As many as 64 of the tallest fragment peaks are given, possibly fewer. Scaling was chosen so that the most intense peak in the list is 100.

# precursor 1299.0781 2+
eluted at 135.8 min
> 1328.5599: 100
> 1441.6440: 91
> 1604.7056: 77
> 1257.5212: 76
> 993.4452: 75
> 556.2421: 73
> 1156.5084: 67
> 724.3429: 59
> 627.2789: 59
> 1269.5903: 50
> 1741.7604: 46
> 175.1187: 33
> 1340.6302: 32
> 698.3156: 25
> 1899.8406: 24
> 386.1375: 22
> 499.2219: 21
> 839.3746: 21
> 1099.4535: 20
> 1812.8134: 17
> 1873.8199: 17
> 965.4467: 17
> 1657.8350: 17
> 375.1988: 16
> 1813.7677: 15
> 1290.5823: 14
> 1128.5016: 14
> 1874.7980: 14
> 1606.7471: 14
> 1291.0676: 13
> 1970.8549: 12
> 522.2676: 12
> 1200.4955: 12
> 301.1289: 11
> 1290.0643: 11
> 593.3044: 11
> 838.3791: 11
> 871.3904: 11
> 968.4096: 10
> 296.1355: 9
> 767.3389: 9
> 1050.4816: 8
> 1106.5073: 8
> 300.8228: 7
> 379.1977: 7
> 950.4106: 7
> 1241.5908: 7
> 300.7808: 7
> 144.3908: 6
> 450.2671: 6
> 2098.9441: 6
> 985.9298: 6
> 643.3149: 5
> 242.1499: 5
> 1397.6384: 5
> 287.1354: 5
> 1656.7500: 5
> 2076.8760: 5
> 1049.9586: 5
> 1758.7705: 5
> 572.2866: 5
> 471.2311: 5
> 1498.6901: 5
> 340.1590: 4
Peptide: C(pyrocam)LELGAASAHYIAGTMEDMAFAER
Confidence: 70%
Precursor neutral mass: 2596.142 Da
Interpreted peaks:
| m/z | ion |
|---|---|
| 1328.5599 | y12 |
| 1441.6440 | y13 |
| 1604.7056 | y14 |
| 1257.5212 | y11 |
| 993.4452 | b10 |
| 556.2421 | b5 |
| 1156.5084 | b11 |
| 724.3429 | y6 |
| 627.2789 | b6 |
| 1269.5903 | b12 |
| 1741.7604 | y15 |
| 175.1187 | y1 |
| 1340.6302 | b13 |
| 698.3156 | b7 |
| 1899.8406 | y17 |
| 386.1375 | b3 |
| 499.2219 | b4 |
| 839.3746 | y7 |
| 1099.4535 | y9 |
| 1812.8134 | y16 |
| 1873.8199 | b18 |
| 965.4467 | a10 |
| 375.1988 | y3 |
| 1970.8549 | y18 |
| 522.2676 | y4 |
| 1200.4955 | y10 |
| 301.1289 | HY internal |
| 1290.0643 | precursor-H2O++ |
| 593.3044 | y5 |
| 838.3791 | b9-H2O |
| 871.3904 | y15++ |
| 968.4096 | y8 |
| 296.1355 | SAH internal |
| 767.3389 | b8-H2O |
| 1106.5073 | y21++ |
| 950.4106 | y17++ |
| 1241.5908 | a12 |
| 2098.9441 | y20 |
| 985.9298 | y18++ |
| 242.1499 | LGA internal |
| 1397.6384 | b14 |
| 287.1354 | y2-NH3 |
| 1049.9586 | y20++ |
| 1758.7705 | b17 |
| 1498.6901 | b15 |

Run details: The sample was taken from Rattus norvegicus. The proteins were cleaved with trypsin. MS instrument: Q Exactive | fragmentation: HCD.